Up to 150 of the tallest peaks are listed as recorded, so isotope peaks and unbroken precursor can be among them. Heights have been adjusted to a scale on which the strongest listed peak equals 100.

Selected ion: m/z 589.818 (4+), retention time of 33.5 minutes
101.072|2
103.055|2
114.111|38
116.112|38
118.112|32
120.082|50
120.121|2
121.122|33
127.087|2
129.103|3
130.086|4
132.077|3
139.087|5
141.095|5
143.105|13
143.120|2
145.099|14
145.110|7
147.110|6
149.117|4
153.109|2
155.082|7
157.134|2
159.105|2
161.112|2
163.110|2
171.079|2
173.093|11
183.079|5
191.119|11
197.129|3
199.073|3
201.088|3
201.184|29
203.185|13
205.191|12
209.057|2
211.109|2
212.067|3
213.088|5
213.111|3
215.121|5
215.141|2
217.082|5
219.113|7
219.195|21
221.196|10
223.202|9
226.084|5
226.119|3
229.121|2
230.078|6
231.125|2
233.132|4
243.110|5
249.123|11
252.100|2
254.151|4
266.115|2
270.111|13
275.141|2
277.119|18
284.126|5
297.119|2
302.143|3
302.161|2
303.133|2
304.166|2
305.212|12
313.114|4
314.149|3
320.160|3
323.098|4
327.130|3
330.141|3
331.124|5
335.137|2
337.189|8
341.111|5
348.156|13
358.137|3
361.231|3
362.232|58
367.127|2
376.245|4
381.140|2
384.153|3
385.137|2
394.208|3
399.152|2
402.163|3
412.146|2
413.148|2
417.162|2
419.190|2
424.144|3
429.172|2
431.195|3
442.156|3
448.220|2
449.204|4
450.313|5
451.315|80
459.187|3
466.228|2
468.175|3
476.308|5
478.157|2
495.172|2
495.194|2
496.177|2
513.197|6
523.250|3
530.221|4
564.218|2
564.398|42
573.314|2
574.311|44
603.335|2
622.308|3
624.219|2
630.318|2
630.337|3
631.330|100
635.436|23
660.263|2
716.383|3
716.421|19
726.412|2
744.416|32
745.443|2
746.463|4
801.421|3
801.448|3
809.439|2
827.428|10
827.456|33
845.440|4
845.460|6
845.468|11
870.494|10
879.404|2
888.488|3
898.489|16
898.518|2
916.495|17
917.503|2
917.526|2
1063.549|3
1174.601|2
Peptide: [iTRAQ8plex]-GPDGLTAFEATDNQAIK[iTRAQ8plex]
Probability correct: 99%
Other candidates: nothing close
Cleavages seen: 9 of 16
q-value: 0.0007
Protein match: Myotrophin (MTPN, A0ABI7WJ49)
Organism: Felis catus
Order taken from the database: P2-D3, F8-Q14
What each peak is:
* 114.111 = reporter
* 116.112 = reporter
* 118.112 = reporter
* 120.121 = reporter
* 121.122 = reporter
* 155.082 = TA-H2O internal
* 173.093 = TA internal
* 213.088 = PD internal
* 217.082 = TD internal
* 219.113 = AF internal
* 230.078 = DN internal
* 243.110 = NQ internal
* 249.123 = FE-CO internal
* 277.119 = FE internal
* 305.212 = intact tag
* 313.114 = TDN-H2O internal
* 320.160 = TAF internal
* 330.141 = AFE-H2O internal
* 331.124 = TDN internal
* 348.156 = AFE internal
* 362.232 = b_1
* 402.163 = ATDN internal
* 417.162 = EATD internal
* 419.190 = AFEA internal
* 429.172 = DNQA internal
* 451.315 = y_1
* 564.398 = y_2
* 574.311 = b_3
* 603.335 = a_4
* 631.330 = b_4
* 635.436 = y_3
* 716.421 = a_5
* 726.412 = b_5-H2O
* 744.416 = b_5
* 746.463 = y_4-NH3
* 827.456 = b_6-H2O
* 845.468 = b_6
* 898.489 = b_7-H2O
* 916.495 = b_7
* 917.503 = b_7 M+1
* 1174.601 = b_9-H2O

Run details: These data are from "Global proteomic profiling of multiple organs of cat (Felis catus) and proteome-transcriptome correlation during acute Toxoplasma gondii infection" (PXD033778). Sample: Felis catus. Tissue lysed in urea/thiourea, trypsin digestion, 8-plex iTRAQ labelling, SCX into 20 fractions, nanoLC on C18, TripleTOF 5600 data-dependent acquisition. Sample details: time: 7 days post-infection. The protease used was trypsin. Spectra were acquired on TripleTOF 5600.